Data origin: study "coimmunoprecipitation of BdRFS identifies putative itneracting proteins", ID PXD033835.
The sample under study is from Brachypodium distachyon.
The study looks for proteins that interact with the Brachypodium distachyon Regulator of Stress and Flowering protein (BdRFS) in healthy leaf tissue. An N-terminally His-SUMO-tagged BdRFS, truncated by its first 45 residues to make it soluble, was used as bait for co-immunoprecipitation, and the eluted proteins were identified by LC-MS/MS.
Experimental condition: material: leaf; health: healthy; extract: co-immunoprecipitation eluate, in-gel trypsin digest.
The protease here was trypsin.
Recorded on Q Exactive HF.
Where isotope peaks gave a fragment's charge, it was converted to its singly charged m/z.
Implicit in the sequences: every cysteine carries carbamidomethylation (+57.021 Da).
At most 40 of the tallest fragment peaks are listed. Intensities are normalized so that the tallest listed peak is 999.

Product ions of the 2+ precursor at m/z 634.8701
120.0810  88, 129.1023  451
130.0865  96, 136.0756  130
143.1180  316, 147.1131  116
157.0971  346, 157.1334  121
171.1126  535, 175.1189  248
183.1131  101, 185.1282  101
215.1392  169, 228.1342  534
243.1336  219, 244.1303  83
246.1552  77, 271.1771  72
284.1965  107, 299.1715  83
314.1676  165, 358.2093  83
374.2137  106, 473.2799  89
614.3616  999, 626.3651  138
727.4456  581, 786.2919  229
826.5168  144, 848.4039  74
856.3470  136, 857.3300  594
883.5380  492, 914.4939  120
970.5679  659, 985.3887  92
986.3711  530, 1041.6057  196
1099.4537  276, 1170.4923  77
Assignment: GVAASGVLPASAIR 0.99
Chemical formula: C55H97N17O17
Monoisotopic mass: 1267.7248 Da
Precursor error: +0.6 ppm
Intensity explained: 61%
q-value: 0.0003
Measured neutral mass: 1267.726 Da
Peaks accounted for:
129.1023: a2
143.1180: internal-VA-CO
157.0971: b2
157.1334: internal-AI-CO
171.1126: internal-VA
175.1189: y1
185.1282: internal-AI
228.1342: b3
244.1303: internal-SGV
271.1771: y2-NH3
299.1715: b4
614.3616: y6
727.4456: y7
826.5168: y8
883.5380: y9
970.5679: y10
1041.6057: y11